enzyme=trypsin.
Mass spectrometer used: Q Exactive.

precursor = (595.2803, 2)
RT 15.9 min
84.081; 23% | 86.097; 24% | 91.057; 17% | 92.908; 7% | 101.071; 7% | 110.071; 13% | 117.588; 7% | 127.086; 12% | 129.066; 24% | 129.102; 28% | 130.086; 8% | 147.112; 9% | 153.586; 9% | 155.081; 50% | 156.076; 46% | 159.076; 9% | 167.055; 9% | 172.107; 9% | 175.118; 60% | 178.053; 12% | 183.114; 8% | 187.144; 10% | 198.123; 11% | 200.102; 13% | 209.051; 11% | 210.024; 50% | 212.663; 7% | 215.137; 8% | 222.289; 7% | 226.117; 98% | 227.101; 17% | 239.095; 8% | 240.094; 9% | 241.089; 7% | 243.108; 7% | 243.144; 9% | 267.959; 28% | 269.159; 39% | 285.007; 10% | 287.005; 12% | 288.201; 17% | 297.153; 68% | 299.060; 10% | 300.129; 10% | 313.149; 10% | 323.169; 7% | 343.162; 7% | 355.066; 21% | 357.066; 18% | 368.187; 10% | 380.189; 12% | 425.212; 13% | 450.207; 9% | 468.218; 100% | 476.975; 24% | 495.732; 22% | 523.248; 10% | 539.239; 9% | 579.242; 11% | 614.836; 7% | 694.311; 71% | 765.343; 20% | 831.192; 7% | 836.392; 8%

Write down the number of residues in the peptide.
Number of residues: 14.

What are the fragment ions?
a2: 101.071
immonium H: 110.071
b2: 129.066
y1: 156.076
a3: 172.107
b3: 200.102
internal GAP: 226.117
y2: 243.108
a4: 269.159
b4: 297.153
y3: 300.129
internal PAGS: 313.149
b6: 425.212
y5-H2O: 450.207
y5: 468.218
y11(2+): 495.732
internal PGAAPQ[Deamidated]: 523.248
internal PQ[Deamidated]PAGS: 539.239
y6-H2O: 579.242
y7: 694.311
y8: 765.343
y9: 836.392

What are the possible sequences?
#1 AGAPGAAPQ[Deamidated]PAGSH - 98%

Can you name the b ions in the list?
b2, b3, b4 and b6.